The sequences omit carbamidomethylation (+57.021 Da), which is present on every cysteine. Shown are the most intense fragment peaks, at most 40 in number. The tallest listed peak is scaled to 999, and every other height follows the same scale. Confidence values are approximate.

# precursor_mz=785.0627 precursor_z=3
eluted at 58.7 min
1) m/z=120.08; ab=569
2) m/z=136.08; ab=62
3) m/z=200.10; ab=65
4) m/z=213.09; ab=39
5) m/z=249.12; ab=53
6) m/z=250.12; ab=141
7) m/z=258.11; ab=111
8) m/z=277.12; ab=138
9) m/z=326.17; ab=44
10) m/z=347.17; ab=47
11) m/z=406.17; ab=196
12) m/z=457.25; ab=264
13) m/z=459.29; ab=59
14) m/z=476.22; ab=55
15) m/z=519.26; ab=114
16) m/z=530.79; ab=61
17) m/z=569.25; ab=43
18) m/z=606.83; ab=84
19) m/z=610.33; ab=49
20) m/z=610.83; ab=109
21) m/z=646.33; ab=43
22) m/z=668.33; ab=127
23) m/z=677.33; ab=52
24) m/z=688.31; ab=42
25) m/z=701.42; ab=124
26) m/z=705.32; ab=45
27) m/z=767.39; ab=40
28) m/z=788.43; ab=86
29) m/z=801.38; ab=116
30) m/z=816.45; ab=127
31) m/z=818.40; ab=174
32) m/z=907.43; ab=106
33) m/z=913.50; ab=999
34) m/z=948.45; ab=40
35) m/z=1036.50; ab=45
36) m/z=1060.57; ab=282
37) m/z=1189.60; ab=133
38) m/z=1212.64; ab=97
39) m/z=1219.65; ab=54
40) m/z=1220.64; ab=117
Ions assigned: y4 at 459.29 | y6 at 701.42 | y7 at 816.45 | y8 at 913.50 | y8++ at 457.25 | y9 at 1060.57 | y9++ at 530.79 | b3 at 406.17 | b4 at 519.26 | b6 at 705.32 | b7 at 818.40 | b9 at 1036.50 | b7-NH3 at 801.38 | b8-NH3 at 948.45 | a2 at 250.12 | a6 at 677.33 | int AQ at 200.10 | int PD at 213.09 | int EF-CO at 249.12 | int QE at 258.11 | int EF at 277.12 | int PDL at 326.17 | int FAQ at 347.17 | int FAQE at 476.22 | int PDLEN at 569.25 | int PDLENV at 668.33 | immonium F at 120.08 | immonium Y at 136.08
Hits:
- NYQLEGIFAQEFPDLENVVK: 0.99
PTMs: none
Molecular formula: C108H161N25O34
Calculated monoisotopic mass: 2352.1638 Da
Error: +1.1 ppm
Backbone bonds with an ion: 10 of 19
From protein: Deoxyribonuclease-2-alpha (DNASE2, O00115)
Precursor neutral mass: 2352.166 Da
Stretches of unproven order: N1-Q3, E5-G6, F8-A9, Q10-E11, L15-E16, N17-K20

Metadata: The origin of the sample is Homo sapiens. Ion dissociation was performed by HCD.